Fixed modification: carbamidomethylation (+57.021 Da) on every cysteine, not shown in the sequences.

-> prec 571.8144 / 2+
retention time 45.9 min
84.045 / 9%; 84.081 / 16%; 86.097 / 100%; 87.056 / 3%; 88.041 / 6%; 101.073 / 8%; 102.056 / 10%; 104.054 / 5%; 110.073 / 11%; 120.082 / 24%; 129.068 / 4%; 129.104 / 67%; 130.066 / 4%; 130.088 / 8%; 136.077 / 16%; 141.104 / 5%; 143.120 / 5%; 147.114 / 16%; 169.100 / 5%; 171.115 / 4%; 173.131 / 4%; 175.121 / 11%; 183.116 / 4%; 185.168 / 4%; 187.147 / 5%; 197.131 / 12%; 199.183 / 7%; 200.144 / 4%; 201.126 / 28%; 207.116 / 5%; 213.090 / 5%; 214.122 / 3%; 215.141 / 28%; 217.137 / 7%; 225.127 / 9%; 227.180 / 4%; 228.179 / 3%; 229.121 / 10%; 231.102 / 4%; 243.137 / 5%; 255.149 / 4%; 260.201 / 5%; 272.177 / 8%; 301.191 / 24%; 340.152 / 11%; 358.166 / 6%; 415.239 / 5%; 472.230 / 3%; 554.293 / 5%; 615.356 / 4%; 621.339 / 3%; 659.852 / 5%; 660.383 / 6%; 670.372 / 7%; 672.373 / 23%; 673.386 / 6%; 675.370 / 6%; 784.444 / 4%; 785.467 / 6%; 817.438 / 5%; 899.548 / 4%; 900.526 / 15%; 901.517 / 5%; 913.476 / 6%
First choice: ELDLGSLNPGK
ID confidence: 99%
Mods: none
Elemental formula: C49H83N13O18
Error: +14.3 ppm
Backbone bonds with an ion: 7 of 10
Observed mass: 1141.614 Da
Residues whose order the peaks leave open: E1-L2, S6-L7, P9-G10
Matched peaks:
84.05 Imm-E-18
84.08 Imm-K-17
86.10 Imm-L/I
87.06 Imm-N
88.04 Imm-D
102.06 a1
129.10 y1-18
130.09 y1-17
147.11 y1
215.14 a2
225.13 b2-18
243.14 b2
301.19 y3
340.15 b3-18
358.17 b3
415.24 y4
615.36 y6
672.37 y7
785.47 y8

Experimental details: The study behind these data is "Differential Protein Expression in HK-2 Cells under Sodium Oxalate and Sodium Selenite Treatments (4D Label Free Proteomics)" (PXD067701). The biological source of the sample is Homo sapiens. Experimental condition: strain: HK-2; material: cells. Enzymatic digestion was performed using trypsin. Tandem mass spectra were obtained on Q Exactive by means of HCD fragmentation.